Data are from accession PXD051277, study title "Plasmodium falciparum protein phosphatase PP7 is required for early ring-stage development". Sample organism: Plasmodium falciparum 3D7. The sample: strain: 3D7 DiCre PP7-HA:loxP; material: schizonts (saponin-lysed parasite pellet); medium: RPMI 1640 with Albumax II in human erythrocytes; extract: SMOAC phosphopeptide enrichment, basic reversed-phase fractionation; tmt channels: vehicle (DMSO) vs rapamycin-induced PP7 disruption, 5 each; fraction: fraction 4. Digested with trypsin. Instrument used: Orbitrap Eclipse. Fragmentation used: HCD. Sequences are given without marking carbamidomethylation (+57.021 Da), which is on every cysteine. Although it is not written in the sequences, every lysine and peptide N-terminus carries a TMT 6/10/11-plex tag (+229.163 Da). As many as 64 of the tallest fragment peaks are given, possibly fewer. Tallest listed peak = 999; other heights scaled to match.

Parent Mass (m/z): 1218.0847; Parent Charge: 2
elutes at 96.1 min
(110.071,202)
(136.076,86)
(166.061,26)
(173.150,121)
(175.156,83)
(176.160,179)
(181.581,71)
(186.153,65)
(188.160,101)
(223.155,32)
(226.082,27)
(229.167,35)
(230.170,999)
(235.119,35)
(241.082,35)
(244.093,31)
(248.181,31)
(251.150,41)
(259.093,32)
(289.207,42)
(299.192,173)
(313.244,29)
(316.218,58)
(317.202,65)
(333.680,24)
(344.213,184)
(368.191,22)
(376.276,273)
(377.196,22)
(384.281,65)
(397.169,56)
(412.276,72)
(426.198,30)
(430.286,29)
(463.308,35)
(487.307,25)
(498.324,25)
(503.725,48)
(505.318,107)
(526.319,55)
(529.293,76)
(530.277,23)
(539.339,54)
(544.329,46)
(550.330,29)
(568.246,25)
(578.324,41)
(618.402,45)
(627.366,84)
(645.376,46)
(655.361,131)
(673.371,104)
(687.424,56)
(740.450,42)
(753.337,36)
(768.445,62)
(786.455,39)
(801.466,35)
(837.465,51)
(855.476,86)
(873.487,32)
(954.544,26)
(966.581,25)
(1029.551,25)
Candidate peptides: {"S(+79.97)INEISVQQNNNS(+79.97)IEK": "tentative", "SINEIS(+79.97)VQQNNNS(+79.97)IEK": "tentative"}
The doubt is over which residue is modified.
Source protein: Protein transport protein Sec24B, putative (PF3D7_0405100, C0H489)
Observed mass: 2434.155 Da
Fragment matches (top candidate):
- intact tag, 230.170
- y1, 376.276
- b1, 397.169
- b2-H3PO4, 412.276
- y2-H2O, 487.307
- y2, 505.318
- b3-H3PO4, 526.319
- y3, 618.402
- b4-H3PO4, 655.361
- y4-H3PO4, 687.424
- b4, 753.337
- b5-H3PO4, 768.445
- y5-H3PO4, 801.466
- b6-H3PO4, 855.476
- b7-H3PO4, 954.544
- y7-H3PO4, 1029.551